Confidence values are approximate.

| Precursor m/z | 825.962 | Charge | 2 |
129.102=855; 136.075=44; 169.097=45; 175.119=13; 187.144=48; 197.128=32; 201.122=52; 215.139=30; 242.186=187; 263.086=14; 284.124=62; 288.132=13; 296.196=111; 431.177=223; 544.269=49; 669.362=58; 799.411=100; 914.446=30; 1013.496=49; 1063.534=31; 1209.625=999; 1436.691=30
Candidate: LSLKPVVDFNSYLR (99%)
Mods: none
Share of listed intensity explained: 54%
Bond coverage: 7 of 13
From protein: Uncharacterized protein (PP_5658, A0A140FWK7)
Position in protein: 37-50
Protein's organism: Pseudomonas putida
Measured neutral mass: 1649.909 Da
Order not shown by the fragments: L1-S2, P5-V6, F9-L13
Peaks accounted for: {"y10": 1209.625, "internal LK": 242.186, "b3-H2O": 296.196, "y6": 799.411, "y11++": 669.362, "b2": 201.122, "y8": 1013.496, "imm(Y)": 136.075, "internal PV": 197.128, "y7": 914.446, "y1": 175.119}

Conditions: The sample originates from Pseudomonas putida KT2440. Sample conditions: strain: PaW85 (KT2440 isogenic); material: whole cells; genotype: wild type; medium: M9 glucose + casamino acids; time: mid-log phase. The protein sample was treated with trypsin for digestion. Instrument for these spectra: LTQ Orbitrap XL.